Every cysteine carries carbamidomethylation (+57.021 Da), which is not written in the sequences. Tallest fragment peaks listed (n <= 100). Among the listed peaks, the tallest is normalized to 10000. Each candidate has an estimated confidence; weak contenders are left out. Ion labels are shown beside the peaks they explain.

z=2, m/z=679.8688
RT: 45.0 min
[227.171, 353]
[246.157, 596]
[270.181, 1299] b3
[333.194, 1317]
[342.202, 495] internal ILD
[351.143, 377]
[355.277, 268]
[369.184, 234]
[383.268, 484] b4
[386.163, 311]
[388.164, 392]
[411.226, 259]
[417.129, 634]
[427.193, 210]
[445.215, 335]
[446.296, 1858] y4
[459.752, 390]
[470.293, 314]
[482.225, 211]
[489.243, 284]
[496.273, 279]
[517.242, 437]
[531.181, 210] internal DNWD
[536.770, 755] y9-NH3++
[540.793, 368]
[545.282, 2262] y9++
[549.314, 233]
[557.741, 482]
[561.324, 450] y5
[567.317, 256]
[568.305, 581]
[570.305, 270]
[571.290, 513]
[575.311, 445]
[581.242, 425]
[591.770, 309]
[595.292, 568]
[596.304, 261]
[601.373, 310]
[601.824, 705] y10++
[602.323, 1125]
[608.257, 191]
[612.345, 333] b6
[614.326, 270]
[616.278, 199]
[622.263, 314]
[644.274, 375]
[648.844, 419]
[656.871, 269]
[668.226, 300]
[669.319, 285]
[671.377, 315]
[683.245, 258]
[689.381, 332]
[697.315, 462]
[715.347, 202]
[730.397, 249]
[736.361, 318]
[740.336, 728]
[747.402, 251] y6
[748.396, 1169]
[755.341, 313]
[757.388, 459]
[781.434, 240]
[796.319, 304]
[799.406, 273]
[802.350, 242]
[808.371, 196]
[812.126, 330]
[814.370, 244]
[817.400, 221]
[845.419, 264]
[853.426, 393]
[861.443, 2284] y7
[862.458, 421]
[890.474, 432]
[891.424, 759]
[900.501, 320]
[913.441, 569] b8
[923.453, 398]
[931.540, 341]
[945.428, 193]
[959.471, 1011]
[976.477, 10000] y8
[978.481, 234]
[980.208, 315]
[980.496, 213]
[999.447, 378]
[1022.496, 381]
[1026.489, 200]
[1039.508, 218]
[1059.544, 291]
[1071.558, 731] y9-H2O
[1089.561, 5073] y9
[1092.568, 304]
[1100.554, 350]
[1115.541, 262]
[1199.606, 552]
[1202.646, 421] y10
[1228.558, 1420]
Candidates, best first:
* GVILDNWDLSVK, probability 99%
Modified residues: none | Calculated monoisotopic mass: 1357.7242 Da | Mass error: -0.8 ppm | Explained intensity: 46% | Cleavages seen: 7 of 11 | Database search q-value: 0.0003 | Source protein: Chemotaxis protein MotB (SAMN05444388_11065, A0A1M5SNU0) | Protein positions: 196-207 | Precursor neutral mass: 1357.723 Da | Termini: one end was not made by the enzyme

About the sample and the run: The sample was obtained from Flavobacterium johnsoniae. enzyme=trypsin. Instrument: timsTOF Pro.